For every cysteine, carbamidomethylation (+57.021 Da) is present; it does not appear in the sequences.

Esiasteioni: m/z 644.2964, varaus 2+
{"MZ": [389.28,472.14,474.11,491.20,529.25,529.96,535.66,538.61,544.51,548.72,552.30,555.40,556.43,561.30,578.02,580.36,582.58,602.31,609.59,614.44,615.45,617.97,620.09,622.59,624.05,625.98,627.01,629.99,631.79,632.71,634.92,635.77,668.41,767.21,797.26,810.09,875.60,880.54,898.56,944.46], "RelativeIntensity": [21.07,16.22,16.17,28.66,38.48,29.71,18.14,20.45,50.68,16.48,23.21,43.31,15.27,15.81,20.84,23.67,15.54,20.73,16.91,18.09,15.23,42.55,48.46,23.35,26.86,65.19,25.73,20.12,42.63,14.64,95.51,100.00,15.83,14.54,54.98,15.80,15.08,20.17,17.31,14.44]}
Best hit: GGNDFEIFSSSK
P(correct): 0.99
Modified residues: none | Explained intensity: 32% | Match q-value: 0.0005 | From protein: Phosphomannomutase (KP509_29G040100, A0A8T2R658) | Protein positions: 212-223 | Species: Ceratopteris richardii | Observed mass: 1286.578 Da
Peak annotations: 634.92 precursor-H2O^2+ | 797.26 y7 | 620.09 b6 | 555.40 y5 | 491.20 b5 | 602.31 b6-H2O | 880.54 b8 | 474.11 b5-NH3 | 668.41 y6 | 556.43 y5 iso1 | 944.46 y8

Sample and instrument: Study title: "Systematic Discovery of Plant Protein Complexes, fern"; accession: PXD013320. This one is from Ceratopteris richardii. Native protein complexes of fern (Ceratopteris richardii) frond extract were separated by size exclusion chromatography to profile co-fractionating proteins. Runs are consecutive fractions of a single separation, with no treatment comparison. Experimental condition: run type: fraction series; material: frond extract; extract: native extract, size exclusion chromatography. Digestion: trypsin. Acquired on Orbitrap Fusion. The fragment scans are low resolution (about ±0.5 m/z).